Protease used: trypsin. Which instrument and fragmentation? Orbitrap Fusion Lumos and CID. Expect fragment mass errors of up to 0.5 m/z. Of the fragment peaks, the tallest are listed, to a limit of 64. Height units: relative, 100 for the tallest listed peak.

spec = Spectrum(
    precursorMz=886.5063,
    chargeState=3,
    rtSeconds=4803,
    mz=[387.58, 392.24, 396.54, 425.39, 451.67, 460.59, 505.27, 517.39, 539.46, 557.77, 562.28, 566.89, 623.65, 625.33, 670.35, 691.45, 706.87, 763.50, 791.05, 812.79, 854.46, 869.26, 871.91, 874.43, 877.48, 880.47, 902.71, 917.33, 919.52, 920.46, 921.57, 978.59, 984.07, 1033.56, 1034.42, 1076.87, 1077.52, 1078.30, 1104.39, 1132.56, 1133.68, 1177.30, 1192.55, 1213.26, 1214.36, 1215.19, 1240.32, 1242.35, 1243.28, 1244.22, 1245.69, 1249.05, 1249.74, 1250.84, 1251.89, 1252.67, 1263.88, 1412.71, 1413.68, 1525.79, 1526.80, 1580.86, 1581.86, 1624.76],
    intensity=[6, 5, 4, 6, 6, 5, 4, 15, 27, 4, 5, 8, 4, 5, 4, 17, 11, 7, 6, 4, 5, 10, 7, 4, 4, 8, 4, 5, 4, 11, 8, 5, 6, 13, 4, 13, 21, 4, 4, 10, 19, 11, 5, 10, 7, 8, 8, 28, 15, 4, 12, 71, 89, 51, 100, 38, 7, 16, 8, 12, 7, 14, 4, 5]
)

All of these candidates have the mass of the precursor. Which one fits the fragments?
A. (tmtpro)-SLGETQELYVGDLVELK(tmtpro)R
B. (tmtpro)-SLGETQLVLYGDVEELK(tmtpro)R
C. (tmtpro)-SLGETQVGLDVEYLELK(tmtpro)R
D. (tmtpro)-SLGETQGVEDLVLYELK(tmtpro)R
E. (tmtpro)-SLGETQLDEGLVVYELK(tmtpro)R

B, namely (tmtpro)-SLGETQLVLYGDVEELK(tmtpro)R. For the b and y ions, the match counts are 11 for A, 27 for B, 13 for C, 13 for D and 14 for E.

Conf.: 99%
Peak labels: 425.39 (y4²⁺); 978.59 (y5); 539.46 (y6²⁺); 1192.55 (y7); 1249.74 (y8); 625.33 (y8²⁺); 1412.71 (y9); 706.87 (y9²⁺); 1525.79 (y10); 763.50 (y10²⁺); 1624.76 (y11); 812.79 (y11²⁺); 869.26 (y12²⁺); 984.07 (y14²⁺); 1076.87 (y16²⁺); 1133.68 (y17²⁺); 392.24 (b1); 505.27 (b2); 562.28 (b3); 691.45 (b4); 920.46 (b6); 1033.56 (b7); 517.39 (b7²⁺); 1132.56 (b8); 566.89 (b8²⁺); 1245.69 (b9); 1580.86 (b12); 791.05 (b12²⁺); 1242.35 (b17²⁺); 880.47 (precursor-H2O³⁺); 921.57 (b6 M+1); 1034.42 (b7 M+1); 1250.84 (y8 M+1); 1413.68 (y9 M+1); 1526.80 (y10 M+1); 1581.86 (b12 M+1)